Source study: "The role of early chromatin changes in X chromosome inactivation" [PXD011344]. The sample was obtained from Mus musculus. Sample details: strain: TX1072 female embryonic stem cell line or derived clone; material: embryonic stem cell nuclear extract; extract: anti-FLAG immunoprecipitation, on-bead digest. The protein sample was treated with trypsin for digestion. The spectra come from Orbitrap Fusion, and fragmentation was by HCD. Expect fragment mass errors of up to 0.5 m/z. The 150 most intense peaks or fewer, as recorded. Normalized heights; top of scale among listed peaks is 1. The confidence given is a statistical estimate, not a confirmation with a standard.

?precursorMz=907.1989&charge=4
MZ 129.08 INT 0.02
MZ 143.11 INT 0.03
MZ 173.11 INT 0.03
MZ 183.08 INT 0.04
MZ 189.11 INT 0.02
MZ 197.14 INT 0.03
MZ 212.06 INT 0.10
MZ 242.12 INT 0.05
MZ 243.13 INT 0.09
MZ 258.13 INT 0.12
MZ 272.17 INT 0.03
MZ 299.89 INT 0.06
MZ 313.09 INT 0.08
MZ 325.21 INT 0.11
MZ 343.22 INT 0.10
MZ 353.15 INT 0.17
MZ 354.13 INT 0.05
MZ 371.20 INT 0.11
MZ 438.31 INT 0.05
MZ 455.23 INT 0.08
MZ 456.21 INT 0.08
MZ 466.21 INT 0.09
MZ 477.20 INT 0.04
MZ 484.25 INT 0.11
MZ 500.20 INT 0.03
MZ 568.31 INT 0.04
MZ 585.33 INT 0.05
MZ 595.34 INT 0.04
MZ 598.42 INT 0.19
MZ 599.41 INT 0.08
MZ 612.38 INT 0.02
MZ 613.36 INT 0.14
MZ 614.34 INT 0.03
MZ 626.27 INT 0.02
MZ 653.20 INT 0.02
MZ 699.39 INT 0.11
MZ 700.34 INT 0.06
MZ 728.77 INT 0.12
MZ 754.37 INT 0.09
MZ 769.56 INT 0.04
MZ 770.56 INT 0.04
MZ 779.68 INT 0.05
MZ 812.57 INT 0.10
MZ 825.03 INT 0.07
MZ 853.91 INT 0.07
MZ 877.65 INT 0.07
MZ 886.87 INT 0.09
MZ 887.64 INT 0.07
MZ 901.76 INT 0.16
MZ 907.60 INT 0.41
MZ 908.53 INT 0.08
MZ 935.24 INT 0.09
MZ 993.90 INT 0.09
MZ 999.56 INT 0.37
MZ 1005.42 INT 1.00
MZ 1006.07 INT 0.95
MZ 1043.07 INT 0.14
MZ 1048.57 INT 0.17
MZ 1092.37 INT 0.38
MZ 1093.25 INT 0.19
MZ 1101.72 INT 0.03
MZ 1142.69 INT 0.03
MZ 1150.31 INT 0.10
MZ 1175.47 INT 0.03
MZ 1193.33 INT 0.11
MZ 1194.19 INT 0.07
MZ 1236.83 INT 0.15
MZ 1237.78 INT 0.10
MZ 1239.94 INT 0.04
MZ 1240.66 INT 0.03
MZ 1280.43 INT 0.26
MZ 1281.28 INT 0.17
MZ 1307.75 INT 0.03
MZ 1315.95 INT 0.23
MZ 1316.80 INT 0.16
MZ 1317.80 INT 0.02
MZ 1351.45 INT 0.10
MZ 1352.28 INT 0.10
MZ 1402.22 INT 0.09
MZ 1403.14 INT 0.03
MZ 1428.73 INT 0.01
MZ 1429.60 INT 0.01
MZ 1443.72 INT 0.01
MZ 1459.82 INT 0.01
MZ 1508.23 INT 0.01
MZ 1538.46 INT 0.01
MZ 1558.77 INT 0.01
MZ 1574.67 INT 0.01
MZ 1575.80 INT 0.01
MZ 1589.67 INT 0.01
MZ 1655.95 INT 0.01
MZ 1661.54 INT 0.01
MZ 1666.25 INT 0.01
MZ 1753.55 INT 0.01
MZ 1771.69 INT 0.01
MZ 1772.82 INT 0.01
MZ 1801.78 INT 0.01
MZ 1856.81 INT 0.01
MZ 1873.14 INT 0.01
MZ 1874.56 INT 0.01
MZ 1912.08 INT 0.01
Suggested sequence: EAGLLEPNTAASSSDPVDVSKEEGSDEVLTPTKPR [high, 99%]
Molecular formula: C152H249N41O61; Error: +0.6 ppm; Matched intensity: 52%; Bonds covered: 18 of 34; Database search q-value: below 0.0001; Precursor neutral mass: 3624.766 Da
Fragment annotation:
173.11 → a(2)
183.08 → b(2)-H2O
258.13 → b(3)
272.17 → y(2)
299.89 → y(5)²⁺
343.22 → a(4)
353.15 → b(4)-H2O
354.13 → b(4)-H2O 13C
371.20 → b(4)
466.21 → b(5)-H2O
484.25 → b(5)
585.33 → a(6)
595.34 → b(6)-H2O
598.42 → y(5)
599.41 → y(5) 13C
613.36 → b(6)
614.34 → b(6) 13C
699.39 → y(6)
700.34 → y(6) 13C
728.77 → y(20)³⁺
812.57 → y(7)
853.91 → y(24)³⁺
886.87 → y(16)²⁺
993.90 → y(18)²⁺
999.56 → y(29)-H2O³⁺ or y(29)-NH3³⁺
1005.42 → y(29)³⁺
1048.57 → y(30)³⁺
1092.37 → y(20)²⁺
1142.69 → y(33)³⁺
1193.33 → y(22)²⁺
1236.83 → y(23)²⁺
1280.43 → y(24)²⁺
1315.95 → y(25)²⁺
1351.45 → y(26)²⁺
1428.73 → y(13)
1443.72 → b(15)